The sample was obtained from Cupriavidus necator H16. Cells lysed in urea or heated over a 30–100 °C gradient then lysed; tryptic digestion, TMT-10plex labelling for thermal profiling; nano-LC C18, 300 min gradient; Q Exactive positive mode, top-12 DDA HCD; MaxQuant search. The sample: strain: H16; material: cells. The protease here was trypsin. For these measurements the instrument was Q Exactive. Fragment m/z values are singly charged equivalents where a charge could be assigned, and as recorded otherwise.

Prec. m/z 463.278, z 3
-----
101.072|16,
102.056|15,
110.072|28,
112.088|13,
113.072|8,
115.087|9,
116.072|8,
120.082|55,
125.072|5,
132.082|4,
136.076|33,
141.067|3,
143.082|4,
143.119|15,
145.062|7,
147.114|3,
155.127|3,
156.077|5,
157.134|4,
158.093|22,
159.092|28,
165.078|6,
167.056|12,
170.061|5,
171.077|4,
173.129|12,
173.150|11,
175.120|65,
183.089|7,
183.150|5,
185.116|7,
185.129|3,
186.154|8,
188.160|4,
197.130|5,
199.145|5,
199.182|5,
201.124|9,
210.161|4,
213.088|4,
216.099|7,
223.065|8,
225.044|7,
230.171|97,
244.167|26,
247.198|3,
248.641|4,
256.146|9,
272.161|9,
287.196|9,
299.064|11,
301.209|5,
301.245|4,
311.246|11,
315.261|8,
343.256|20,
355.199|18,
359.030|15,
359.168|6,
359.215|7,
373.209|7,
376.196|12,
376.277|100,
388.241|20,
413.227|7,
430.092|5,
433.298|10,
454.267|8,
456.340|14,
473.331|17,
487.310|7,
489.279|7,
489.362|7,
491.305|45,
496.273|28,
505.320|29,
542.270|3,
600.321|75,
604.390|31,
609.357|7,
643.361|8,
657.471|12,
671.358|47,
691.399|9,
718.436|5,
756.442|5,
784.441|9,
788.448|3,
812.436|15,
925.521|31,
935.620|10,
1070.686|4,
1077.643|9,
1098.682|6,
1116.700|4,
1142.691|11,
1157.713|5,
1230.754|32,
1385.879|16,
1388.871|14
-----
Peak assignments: 376.28 -> y1 | 491.31 -> y2 | 604.39 -> y3 | 287.20 -> b1 | 388.24 -> b2 | 600.32 -> b4 | 671.36 -> b5 | 784.44 -> b6 | 643.36 -> a5 | 230.17 -> whole tag
Call: [+229.1629]-GTPDAILDK[+229.1629] (very strong, 99%)
PTMs: a TMT 6/10/11-plex tag on the N-terminus and a TMT 6/10/11-plex tag on K9
Matched intensity: 30%